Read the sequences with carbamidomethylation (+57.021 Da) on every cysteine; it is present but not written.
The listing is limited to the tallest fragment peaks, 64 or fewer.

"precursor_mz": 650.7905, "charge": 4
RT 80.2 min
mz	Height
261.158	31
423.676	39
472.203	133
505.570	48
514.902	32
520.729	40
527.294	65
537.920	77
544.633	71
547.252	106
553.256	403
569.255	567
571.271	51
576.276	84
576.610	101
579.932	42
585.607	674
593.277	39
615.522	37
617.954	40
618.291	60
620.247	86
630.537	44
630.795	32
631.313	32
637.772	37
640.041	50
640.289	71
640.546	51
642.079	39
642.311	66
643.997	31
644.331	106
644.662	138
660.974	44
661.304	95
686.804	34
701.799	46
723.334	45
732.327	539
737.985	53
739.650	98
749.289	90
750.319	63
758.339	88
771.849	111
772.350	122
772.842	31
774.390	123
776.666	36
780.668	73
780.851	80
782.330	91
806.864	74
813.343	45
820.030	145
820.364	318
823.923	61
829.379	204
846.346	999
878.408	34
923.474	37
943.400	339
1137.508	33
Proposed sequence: VIQWCTHHK[Carbamyl]DDPPPPEDDENK
Est. probability: 30%
Not ruled out: [Carbamyl]-VIQWCTHHKDDPPPPEDDENK (confidence 15%); other (confidence 55%)
Positional isomers that this scan does not fully resolve.
Observed mass: 2599.133 Da
Assignments (top candidate): 261.158 is y2, 423.676 is y7²⁺, 472.203 is y8²⁺, 520.729 is y9²⁺, 527.294 is b4, 553.256 is b13³⁺, 569.255 is y10²⁺, 585.607 is b14³⁺, 617.954 is b15³⁺, 618.291 is b15³⁺ iso1, 620.247 is y5, 660.974 is b16³⁺, 661.304 is b16³⁺ iso1, 732.327 is b11²⁺, 749.289 is y6, 771.849 is b12-H2O²⁺, 772.350 is b12-H2O²⁺ iso1, 780.668 is b19³⁺, 780.851 is b12²⁺, 829.379 is b13²⁺, 846.346 is y7, 943.400 is y8, 1137.508 is y10

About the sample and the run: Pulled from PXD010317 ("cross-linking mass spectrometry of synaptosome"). The sample analysed here came from Mus musculus. Synaptosomes/microsomes isolated by sucrose-gradient centrifugation, cross-linked with 1 mM DSSO, reduced, alkylated, Lys-C/trypsin digested, SCX fractionated; C18 reversed-phase LC on Orbitrap with CID-MS2-MS3-ETD-MS2 acquisition. Protease used: trypsin. Measured on LTQ Orbitrap Elite (CID).